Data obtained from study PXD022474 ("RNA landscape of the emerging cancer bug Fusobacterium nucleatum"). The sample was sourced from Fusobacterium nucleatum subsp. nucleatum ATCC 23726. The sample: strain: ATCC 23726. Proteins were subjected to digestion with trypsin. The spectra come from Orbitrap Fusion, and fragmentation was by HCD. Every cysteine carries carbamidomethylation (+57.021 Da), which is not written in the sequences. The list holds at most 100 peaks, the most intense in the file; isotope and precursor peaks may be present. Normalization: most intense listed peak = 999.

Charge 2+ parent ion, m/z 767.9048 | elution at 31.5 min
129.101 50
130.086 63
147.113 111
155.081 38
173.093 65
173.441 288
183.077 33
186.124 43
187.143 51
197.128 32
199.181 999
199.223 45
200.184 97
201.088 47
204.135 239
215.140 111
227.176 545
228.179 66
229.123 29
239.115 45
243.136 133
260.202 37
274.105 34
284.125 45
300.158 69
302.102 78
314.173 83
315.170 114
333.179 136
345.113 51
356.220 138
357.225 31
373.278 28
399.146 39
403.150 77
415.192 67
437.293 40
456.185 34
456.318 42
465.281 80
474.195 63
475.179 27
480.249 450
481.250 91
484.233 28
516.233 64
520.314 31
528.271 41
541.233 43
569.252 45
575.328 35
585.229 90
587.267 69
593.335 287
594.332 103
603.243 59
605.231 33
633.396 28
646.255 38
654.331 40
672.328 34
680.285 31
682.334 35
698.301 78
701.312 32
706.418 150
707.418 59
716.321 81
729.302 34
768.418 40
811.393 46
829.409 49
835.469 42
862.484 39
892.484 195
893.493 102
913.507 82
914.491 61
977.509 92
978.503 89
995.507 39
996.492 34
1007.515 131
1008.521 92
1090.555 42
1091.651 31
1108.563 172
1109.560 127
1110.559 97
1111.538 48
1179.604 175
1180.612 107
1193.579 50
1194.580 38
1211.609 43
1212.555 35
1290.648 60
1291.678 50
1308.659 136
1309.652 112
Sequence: LLEATDGEIIFEGK 50% / LLEATDGEILFEGK 50%
Observed mass: 1533.795 Da
Ions assigned, assuming the first:
147.113: y1
204.135: y2
333.179: y3
480.249: y4
593.335: y5
706.418: y6
835.469: y7
892.484: y8
1007.515: y9
1108.563: y10
1179.604: y11
1308.659: y12
227.176: b2
356.220: b3
829.409: b8
130.086: y1-NH3
186.124: y2-H2O
315.170: y3-H2O
575.328: y5-H2O
1090.555: y10-H2O
1290.648: y12-H2O
682.334: b7-H2O
811.393: b8-H2O
199.181: a2
173.093: int(AT)
183.077: int(EA-H2O)
201.088: int(EA)
215.140: int(LE-CO)
243.136: int(LE)
274.105: int(TDG)
300.158: int(GEI)
302.102: int(DGE)
314.173: int(LEA)
403.150: int(TDGE)
200.184: a2 13C
228.179: b2 13C
357.225: b3 13C
481.250: y4 13C
707.418: y6 13C
893.493: y8 13C
1008.521: y9 13C
1109.560: y10 13C
1110.559: y10 13C2
1180.612: y11 13C
1309.652: y12 13C